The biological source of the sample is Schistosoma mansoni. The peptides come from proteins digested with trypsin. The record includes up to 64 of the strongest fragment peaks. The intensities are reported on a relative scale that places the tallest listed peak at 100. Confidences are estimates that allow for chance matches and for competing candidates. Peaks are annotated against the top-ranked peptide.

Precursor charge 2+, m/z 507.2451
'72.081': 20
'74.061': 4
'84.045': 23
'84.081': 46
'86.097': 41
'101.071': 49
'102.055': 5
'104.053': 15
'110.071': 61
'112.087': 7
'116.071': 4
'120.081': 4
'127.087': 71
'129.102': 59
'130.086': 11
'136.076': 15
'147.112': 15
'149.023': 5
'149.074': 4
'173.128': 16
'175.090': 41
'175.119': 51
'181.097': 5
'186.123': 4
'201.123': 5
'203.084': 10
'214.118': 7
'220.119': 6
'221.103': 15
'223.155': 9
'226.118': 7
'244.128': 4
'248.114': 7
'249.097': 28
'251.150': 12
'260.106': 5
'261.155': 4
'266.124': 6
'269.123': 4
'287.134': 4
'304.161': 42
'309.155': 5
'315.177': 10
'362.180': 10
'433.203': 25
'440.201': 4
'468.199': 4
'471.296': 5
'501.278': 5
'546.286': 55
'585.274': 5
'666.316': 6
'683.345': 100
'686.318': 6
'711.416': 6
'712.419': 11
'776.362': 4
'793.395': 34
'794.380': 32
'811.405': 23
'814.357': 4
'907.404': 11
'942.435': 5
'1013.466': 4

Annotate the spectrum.
175.119	y1 +R
304.161	y2 +E
433.203	y3 +E
546.286	y4 +L
683.345	y5 +H
811.405	y6 +Q
942.435	y7 +M
203.084	b2 +AM
468.199	b4 +QH
287.134	y2-NH3
666.316	y5-NH3
793.395	y6-H2O
794.380	y6-NH3
175.090	a2
223.155	internal HL-CO
251.150	internal HL
260.106	internal MQ
266.124	internal QH
84.045	Imm-E-H2O
86.097	Imm-L/I
101.071	Imm-Q
102.055	Imm-E
104.053	Imm-M
110.071	Imm-H
112.087	Imm-R-NH3

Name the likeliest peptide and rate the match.
AMQHLEER - confident